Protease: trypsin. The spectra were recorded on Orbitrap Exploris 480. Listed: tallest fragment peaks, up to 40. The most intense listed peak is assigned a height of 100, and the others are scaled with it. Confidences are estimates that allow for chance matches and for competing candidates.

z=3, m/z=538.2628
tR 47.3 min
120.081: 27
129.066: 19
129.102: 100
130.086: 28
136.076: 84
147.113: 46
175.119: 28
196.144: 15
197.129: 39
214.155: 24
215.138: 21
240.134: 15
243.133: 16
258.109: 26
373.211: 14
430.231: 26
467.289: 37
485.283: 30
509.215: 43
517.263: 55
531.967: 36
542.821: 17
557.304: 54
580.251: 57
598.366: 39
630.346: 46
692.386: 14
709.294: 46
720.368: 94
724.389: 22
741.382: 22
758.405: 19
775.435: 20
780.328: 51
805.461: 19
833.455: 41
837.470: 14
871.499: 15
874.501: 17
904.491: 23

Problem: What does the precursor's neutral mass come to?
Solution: 1611.767 Da [(m/z − 1.00728) × 3].

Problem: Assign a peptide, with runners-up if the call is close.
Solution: RALSEYLAEASSC(cam)R (prob. 99%)

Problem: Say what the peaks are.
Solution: Y immonium at 136.076; y1 at 175.119; y4 at 509.215; b5 at 557.304; y5 at 580.251; y6 at 709.294; b6 at 720.368; y7 at 780.328; a7 at 805.461; b7 at 833.455; b8 at 904.491
Probably co-isolated: QLLEKELQLSGPEK (3+, m/z 537.97): y1 at 147.113; y3 at 373.211; y4 at 430.231; y5 at 517.263; y6 at 630.346; y7 at 758.405